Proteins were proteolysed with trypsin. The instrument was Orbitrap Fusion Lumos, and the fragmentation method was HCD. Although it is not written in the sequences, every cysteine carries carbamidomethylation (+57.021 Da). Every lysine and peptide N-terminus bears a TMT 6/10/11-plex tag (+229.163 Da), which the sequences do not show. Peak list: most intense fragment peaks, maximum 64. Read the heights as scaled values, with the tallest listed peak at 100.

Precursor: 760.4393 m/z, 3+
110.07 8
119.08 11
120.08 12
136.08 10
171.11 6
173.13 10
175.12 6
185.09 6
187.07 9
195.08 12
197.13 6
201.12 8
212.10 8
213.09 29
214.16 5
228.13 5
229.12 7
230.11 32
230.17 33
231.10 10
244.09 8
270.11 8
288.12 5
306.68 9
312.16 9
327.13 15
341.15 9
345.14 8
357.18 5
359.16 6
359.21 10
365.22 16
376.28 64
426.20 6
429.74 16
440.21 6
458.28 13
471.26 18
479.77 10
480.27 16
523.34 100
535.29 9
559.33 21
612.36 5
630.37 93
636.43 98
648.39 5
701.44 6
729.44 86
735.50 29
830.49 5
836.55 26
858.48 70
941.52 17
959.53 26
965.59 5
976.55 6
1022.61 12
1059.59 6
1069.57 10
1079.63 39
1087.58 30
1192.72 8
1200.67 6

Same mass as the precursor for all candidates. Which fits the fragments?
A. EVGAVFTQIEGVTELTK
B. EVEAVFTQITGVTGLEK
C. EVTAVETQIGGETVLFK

Choose C, EVTAVETQIGGETVLFK. Matched b and y ions per candidate: 4 for A, 3 for B and 18 for C.

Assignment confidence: probable, 90%
Interpreted peaks: 120.08 (imm. F); 171.11 (internal AV); 173.13 (internal VT-CO); 187.07 (internal GE); 201.12 (internal VT); 212.10 (internal TQ-H2O); 213.09 (internal ET-H2O); 228.13 (internal IGG); 229.12 (internal VE); 230.11 (internal TQ); 230.17 (cleaved tag); 231.10 (internal ET); 244.09 (internal GGE); 270.11 (internal GET-H2O); 288.12 (internal GET); 341.15 (internal ETQ-H2O); 345.14 (internal GGET); 357.18 (internal IGGE); 359.16 (internal ETQ); 359.21 (b1); 376.28 (y1); 458.28 (b2); 523.34 (y2); 559.33 (b3); 612.36 (b4-H2O); 630.37 (b4); 636.43 (y3); 701.44 (a5); 729.44 (b5); 735.50 (y4); 830.49 (a6); 836.55 (y5); 858.48 (b6); 941.52 (b7-H2O); 959.53 (b7); 965.59 (y6); 1022.61 (y7); 1059.59 (a8); 1069.57 (b8-H2O); 1079.63 (y8); 1087.58 (b8); 1192.72 (y9); 1200.67 (b9)